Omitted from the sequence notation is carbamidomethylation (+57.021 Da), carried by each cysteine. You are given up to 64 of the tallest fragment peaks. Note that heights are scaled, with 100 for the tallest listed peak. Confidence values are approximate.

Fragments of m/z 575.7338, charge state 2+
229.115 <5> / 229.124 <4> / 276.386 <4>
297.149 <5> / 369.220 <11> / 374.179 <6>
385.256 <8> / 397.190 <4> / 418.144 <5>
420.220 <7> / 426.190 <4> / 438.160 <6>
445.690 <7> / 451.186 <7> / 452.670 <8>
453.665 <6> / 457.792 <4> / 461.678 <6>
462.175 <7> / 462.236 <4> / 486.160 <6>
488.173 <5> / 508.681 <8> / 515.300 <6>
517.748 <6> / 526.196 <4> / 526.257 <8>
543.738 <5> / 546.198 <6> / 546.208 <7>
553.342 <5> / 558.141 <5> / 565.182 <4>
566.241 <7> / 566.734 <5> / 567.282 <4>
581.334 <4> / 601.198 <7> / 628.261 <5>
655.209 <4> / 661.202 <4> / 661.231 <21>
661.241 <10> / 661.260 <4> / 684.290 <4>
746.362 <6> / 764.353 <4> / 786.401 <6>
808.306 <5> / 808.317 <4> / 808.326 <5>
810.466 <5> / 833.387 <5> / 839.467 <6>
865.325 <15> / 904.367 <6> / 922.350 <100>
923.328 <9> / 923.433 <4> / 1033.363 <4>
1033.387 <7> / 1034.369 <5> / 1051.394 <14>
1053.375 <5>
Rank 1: VEGGFDQY[+79.9663]R
How sure: very high
PTMs: phosphorylation on Y8
Formula: C47H68N13O19P
Calculated mass: 1149.4492 Da
Intensity explained: 43%
Bond coverage: 7 of 8
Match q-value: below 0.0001
Protein's organism: Homo sapiens
Observed mass: 1149.453 Da
Stretches of unproven order: Y8-R9
Peaks accounted for: y7+ (922.35), y4+ (661.23), y6+ (865.33), y8+ (1051.39), y7-H2O++ (452.67), y8-H2O+ (1033.39), y3+ (546.21), y7++ (461.68), precursor-H2O++ (566.73), y2+ (418.14), y5+ (808.31), y8-NH3+ (1034.37), b2+ (229.12), y8++ (526.20)

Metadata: organism=Homo sapiens. Protease: trypsin.